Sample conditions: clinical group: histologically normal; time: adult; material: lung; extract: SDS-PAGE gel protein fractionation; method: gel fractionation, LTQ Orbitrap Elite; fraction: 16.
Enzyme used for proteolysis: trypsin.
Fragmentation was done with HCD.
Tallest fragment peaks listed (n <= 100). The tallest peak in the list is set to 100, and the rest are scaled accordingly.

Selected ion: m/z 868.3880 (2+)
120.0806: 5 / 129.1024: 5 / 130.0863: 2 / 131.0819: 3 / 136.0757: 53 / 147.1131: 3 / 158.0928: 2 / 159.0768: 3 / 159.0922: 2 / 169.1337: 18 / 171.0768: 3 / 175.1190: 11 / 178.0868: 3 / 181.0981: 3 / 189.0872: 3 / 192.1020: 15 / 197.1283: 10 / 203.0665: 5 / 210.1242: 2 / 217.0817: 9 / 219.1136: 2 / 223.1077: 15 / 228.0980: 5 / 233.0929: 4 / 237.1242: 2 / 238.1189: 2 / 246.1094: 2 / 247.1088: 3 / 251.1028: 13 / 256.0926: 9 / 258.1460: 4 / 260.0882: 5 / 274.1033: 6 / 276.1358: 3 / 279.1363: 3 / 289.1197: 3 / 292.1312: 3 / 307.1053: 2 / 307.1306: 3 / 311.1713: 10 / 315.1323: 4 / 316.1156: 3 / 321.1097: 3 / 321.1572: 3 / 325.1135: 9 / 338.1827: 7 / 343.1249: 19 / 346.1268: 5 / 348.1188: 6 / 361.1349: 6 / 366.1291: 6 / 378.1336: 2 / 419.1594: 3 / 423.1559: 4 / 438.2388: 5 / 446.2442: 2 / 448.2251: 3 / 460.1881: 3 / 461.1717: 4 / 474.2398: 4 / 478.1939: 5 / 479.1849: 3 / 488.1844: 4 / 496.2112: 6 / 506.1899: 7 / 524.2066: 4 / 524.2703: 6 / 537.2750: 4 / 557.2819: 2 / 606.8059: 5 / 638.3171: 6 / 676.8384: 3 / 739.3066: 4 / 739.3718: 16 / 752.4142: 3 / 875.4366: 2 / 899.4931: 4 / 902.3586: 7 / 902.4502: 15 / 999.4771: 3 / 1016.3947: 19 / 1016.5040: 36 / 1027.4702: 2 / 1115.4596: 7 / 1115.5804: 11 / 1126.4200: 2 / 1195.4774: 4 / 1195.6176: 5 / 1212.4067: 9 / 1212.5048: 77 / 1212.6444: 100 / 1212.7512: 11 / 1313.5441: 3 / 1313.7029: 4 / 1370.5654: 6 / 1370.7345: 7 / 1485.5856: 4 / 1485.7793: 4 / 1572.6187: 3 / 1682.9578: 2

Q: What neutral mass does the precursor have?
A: 1734.761 Da, where the mass equals 2 times (m/z − 1.00728).

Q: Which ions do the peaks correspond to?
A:
ion	m/z
y1	175.1190
y2	338.1827
y3	524.2703
y4	638.3171
b2	251.1028
b3	366.1291
b4	423.1559
b5	524.2066
b11	1212.5048
y1-17	158.0928
y2-17	321.1572
b2-18	233.0929
b3-18	348.1188
b5-18	506.1899
b11-17	1195.4774
a2	223.1077
DGT-18 internal	256.0926
SDG internal	260.0882
DGT internal	274.1033
PVN internal	311.1713
SDGT internal	361.1349
imm(Y)	136.0757
imm(W)	159.0922

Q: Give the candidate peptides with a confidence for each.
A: YSDGTPVNYTNWYR, 99%

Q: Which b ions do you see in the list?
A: b2, b3, b4, b5 and b11.